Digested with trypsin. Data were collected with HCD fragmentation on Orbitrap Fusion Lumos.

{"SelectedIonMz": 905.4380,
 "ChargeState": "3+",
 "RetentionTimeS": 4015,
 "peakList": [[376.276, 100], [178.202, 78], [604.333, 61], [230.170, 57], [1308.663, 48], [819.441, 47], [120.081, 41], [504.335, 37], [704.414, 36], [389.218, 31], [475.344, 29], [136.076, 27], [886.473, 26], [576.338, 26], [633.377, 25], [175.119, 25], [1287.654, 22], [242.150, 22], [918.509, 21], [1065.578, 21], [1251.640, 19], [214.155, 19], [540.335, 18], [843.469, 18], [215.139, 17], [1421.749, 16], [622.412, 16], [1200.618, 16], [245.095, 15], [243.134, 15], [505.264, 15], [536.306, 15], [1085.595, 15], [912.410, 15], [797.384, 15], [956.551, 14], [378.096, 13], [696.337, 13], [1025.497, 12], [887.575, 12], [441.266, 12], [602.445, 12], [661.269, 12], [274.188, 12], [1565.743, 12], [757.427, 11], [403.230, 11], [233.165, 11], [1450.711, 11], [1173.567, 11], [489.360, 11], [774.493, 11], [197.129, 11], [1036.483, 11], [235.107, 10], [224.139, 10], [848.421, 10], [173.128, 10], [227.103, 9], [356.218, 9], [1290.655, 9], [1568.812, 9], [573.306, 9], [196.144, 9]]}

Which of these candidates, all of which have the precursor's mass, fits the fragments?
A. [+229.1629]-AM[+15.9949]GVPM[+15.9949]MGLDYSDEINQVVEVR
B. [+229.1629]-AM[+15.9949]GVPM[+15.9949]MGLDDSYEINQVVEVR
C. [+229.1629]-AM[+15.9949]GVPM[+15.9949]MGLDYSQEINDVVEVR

Final answer: A, [+229.1629]-AM[+15.9949]GVPM[+15.9949]MGLDYSDEINQVVEVR. Matching the b and y ions to the spectrum gives 14 for A, 12 for B and 11 for C.

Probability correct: 95%
Assignments:
175.119  y1
274.188  y2
403.230  y3
843.469  y7
956.551  y8
1085.595  y9
1200.618  y10
1287.654  y11
1450.711  y12
1565.743  y13
505.264  b3
604.333  b4
848.421  b6
1036.483  b8
441.266  b3-CH4SO
540.335  b4-CH4SO
576.338  a4
661.269  internal-PM[+15.9949]MGLD
136.076  immonium Y
230.170  cleaved tag